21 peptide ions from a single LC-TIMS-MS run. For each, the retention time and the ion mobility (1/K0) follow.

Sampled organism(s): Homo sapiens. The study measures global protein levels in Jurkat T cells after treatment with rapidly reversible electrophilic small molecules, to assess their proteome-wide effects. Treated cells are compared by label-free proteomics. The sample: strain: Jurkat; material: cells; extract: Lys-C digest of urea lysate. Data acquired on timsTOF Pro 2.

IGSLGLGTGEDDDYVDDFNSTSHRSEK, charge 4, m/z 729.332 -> 1/K0 0.912, RT 32.4 min
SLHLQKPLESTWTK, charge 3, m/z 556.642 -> 1/K0 0.862, RT 27.5 min
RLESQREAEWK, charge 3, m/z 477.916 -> 1/K0 0.763, RT 16.9 min
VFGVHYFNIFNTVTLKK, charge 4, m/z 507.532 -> 1/K0 0.794, RT 41.0 min
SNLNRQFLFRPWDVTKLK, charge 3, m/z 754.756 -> 1/K0 0.973, RT 36.0 min
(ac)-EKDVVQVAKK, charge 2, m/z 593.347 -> 1/K0 0.933, RT 31.4 min
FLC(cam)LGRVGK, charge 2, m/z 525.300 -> 1/K0 0.852, RT 27.9 min
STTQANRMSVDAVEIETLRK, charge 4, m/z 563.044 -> 1/K0 0.813, RT 29.1 min
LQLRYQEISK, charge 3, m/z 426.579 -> 1/K0 0.720, RT 25.4 min
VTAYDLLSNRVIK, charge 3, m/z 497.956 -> 1/K0 0.788, RT 35.3 min
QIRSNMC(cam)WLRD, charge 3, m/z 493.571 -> 1/K0 0.748, RT 29.0 min
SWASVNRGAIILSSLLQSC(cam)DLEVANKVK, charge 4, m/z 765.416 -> 1/K0 0.997, RT 46.1 min
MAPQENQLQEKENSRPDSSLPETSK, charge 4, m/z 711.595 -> 1/K0 0.892, RT 22.1 min
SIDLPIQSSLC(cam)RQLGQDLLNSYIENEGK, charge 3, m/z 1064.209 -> 1/K0 1.044, RT 47.3 min
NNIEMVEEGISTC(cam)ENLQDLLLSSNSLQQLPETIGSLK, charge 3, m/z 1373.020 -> 1/K0 1.219, RT 54.8 min
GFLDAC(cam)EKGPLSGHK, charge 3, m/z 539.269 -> 1/K0 0.805, RT 26.9 min
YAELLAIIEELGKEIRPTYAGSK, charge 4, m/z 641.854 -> 1/K0 0.897, RT 53.3 min
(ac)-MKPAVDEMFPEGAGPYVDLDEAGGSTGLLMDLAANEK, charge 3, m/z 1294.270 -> 1/K0 1.175, RT 52.1 min
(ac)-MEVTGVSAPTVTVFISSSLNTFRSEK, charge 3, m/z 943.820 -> 1/K0 1.163, RT 54.5 min
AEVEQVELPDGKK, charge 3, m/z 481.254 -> 1/K0 0.737, RT 23.9 min
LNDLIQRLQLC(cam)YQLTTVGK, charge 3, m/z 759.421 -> 1/K0 0.892, RT 42.9 min